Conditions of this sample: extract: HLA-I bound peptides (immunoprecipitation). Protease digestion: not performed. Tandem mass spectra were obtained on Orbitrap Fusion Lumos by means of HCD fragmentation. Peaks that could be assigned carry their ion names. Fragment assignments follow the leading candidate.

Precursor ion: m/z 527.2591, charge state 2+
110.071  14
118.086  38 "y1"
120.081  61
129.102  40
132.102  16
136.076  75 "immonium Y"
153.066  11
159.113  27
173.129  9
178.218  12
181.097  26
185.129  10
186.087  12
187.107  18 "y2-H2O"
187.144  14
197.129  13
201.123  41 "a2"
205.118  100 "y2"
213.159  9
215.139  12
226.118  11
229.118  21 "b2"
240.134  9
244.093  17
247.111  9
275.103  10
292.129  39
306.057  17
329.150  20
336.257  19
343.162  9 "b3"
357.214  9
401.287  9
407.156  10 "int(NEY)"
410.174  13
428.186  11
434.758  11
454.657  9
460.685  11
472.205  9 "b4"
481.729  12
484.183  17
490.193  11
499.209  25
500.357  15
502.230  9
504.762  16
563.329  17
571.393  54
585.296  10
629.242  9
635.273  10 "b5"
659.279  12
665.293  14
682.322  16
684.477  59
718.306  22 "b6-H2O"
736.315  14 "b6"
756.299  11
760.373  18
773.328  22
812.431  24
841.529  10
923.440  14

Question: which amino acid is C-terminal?
Valine (V).

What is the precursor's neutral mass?
It comes to 1052.504 Da, via (m/z − 1.00728) × 2.

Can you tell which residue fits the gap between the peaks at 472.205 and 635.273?
That is a gap of 163.068, so it matches tyrosine (Y) (residue mass 163.063).

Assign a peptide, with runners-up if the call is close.
#1 VENEYTISV, probability 99%